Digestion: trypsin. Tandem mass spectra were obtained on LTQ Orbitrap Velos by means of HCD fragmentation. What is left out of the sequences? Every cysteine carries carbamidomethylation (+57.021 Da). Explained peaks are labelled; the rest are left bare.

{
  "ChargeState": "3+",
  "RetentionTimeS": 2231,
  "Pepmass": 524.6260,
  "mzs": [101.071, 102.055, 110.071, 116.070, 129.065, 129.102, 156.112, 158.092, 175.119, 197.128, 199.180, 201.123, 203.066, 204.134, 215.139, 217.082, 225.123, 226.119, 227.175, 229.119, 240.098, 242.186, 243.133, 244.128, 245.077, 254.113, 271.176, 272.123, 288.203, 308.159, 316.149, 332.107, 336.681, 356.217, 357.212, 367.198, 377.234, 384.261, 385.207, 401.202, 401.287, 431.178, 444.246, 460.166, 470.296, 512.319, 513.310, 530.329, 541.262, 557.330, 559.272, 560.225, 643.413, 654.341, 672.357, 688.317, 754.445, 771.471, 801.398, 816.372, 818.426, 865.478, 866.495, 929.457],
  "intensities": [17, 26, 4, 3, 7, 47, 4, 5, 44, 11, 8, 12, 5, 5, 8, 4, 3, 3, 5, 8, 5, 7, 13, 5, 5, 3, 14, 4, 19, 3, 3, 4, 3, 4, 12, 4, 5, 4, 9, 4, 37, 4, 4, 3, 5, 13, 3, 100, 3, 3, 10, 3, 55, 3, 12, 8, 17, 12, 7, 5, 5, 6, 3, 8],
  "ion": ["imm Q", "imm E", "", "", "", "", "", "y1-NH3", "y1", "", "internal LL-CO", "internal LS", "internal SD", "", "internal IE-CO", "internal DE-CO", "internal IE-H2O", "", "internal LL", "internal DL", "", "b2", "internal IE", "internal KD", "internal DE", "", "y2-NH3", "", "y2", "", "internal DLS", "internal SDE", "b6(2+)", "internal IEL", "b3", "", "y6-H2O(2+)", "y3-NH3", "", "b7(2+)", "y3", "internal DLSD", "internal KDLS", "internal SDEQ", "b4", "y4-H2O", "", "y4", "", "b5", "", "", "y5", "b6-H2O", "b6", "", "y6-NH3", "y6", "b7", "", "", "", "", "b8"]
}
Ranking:
#1 IKDLSDEQIELLR (0.98)
Chemical formula: C68H118N18O24
Bond coverage: 11 of 12
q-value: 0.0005
Precursor neutral mass: 1570.856 Da